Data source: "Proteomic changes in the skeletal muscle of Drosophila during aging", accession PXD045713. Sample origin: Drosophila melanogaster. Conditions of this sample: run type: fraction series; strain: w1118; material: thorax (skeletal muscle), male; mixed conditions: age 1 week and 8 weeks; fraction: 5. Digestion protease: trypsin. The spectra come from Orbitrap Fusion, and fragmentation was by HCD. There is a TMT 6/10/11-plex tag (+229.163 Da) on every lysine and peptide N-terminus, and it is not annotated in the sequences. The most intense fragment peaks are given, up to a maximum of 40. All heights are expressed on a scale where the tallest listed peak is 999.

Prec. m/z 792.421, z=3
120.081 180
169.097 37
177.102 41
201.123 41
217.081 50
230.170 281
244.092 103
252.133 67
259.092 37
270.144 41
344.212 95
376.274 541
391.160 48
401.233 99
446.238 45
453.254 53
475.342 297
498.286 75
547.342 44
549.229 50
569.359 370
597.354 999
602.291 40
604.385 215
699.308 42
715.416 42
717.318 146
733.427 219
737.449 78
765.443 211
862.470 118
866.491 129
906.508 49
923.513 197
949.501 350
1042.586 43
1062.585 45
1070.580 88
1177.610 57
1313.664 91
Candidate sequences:
1. NGPVPATGFQDISEEEVK | very strong
Modifications: only the fixed ones | Molecular formula: C99[13C]8H169N23[15N]2O35 | Calculated monoisotopic mass: 2374.2422 Da | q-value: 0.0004 | Protein match: Uncharacterized protein CG43427 (CG43427, Q0KIC3) | Precursor neutral mass: 2374.241 Da
Fragment matches: 597.354: b4, 376.274: y1, 569.359: a4, 949.501: y6, 475.342: y2, 230.170: whole tag, 733.427: y4, 604.385: y3, 765.443: b6, 923.513: b8, 120.081: imm. F, 866.491: b7, 862.470: y5, 244.092: int. QD, 401.233: b2, 344.212: b1, 1313.664: b11, 1070.580: b9, 737.449: a6, 498.286: b3, 252.133: int. PAT-H2O, 1177.610: y8, 217.081: int. SE, 391.160: int. FQD, 1062.585: y7, 1042.586: a9, 715.416: y4-H2O, 270.144: int. PAT, 201.123: int. IS, 602.291: int. PATGFQ, 259.092: int. EE, 169.097: int. PA